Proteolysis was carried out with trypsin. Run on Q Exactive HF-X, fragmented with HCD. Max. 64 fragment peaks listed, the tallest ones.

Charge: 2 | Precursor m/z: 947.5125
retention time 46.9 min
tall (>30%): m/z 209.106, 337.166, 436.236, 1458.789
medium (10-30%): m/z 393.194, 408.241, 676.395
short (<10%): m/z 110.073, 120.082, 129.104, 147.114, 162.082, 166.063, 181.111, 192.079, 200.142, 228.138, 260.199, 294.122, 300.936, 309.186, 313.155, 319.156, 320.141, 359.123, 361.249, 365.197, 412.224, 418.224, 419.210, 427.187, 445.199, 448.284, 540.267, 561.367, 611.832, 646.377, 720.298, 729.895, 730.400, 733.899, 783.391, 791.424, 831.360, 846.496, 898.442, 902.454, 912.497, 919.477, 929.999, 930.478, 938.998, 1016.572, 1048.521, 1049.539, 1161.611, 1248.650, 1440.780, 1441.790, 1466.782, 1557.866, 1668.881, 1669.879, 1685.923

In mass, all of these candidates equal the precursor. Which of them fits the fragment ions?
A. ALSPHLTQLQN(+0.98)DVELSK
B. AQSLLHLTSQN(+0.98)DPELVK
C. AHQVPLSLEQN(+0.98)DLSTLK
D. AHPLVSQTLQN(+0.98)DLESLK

C
Count the b and y ions that match: 1 for A, 1 for B, 20 for C and 5 for D.

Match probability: 99%
Fragment annotation:
147.114,y1+
260.199,y2+
361.249,y3+
448.284,y4+
561.367,y5+
676.395,y6+
791.424,y7+
919.477,y8+
1048.521,y9+
1161.611,y10+
1248.650,y11+
1458.789,y13+
729.895,y13++
1557.866,y14+
1685.923,y15+
209.106,b2+
337.166,b3+
436.236,b4+
646.377,b6+
846.496,b8+
129.104,y1-H2O+
902.454,y8-NH3+
1440.780,y13-H2O+
1668.881,y15-NH3+
319.156,b3-H2O+
320.141,b3-NH3+
418.224,b4-H2O+
419.210,b4-NH3+
181.111,a2+
408.241,a4+
938.998,precursor-NH3++
200.142,QV-CO internal
228.138,QV internal
359.123,QN(+0.98)D internal
365.197,HQV internal
110.073,imm H
730.400,y13++ isotope
1441.790,y13-H2O+ isotope
1669.879,y15-NH3+ isotope